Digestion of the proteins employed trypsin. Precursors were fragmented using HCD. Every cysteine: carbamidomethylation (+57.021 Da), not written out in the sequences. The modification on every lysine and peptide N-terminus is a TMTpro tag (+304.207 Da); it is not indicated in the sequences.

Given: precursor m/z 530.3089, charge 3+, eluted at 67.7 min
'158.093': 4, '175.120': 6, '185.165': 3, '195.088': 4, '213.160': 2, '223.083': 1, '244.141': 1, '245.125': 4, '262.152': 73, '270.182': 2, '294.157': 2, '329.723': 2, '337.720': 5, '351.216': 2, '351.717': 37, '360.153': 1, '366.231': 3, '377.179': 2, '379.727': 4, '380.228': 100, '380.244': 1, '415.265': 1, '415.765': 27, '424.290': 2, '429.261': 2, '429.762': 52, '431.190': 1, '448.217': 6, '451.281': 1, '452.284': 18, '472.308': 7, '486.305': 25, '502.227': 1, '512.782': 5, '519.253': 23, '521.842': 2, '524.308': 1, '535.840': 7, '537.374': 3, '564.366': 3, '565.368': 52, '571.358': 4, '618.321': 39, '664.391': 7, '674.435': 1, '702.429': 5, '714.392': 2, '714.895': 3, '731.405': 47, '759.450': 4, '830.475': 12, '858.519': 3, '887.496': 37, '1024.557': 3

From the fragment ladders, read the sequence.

Given a precursor m/z of 530.3089 and a charge of 3+, the neutral mass equals 1587.905 Da.

Reading the y ions from the C-terminus, with water plus a proton (19.018) as the start:
y1 175.120: +156.102 = R
y2 262.152: +87.032 = S
y3 377.179: +115.027 = D
y4 448.217: +71.038 = A
y5 519.253: +71.036 = A
y6 618.321: +99.068 = V
y7 731.405: +113.084 = L/I
y8 830.475: +99.070 = V
y9 887.496: +57.021 = G
y10 1024.557: +137.061 = H
Mass difference, last y ion to MH+: 564.36 = perhaps F + L/I, after taking off the terminal +304.21 (order unknown)

b series from the N-terminal end, starting value H+ (1.007):
b1 452.284: +451.277 = F with the terminal +304.21
b2 565.368: +113.084 = L/I
b3 702.429: +137.061 = H
b4 759.450: +57.021 = G
b5 858.519: +99.069 = V

Match = FLHGVIVAADSR, mass (calc.) = 1587.906 Da. The mass differences alone cannot distinguish L from I.

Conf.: 0.99
Fragment assignments: y_1-NH3 158.093, y_1 175.120, internal-VI-CO 185.165, internal-HG 195.088, internal-VI 213.160, y_2-H2O 244.141, y_2-NH3 245.125, y_2 262.152, internal-GVI 270.182, internal-HGV 294.157, b_3++ 351.717, y_3-NH3 360.153, y_3 377.179, b_4++ 380.228, a_1 424.290, b_5++ 429.762, y_4-NH3 431.190, y_4 448.217, b_1 452.284, b_6++ 486.305, y_5-NH3 502.227, y_10++ 512.782, y_5 519.253, parent-H2O+++ 524.308, b_7++ 535.840, a_2 537.374, b_2 565.368, b_8++ 571.358, y_6 618.321, b_10++ 664.391, a_3 674.435, b_3 702.429, y_7 731.405, b_4 759.450, y_8 830.475, b_5 858.519, y_9 887.496, y_10 1024.557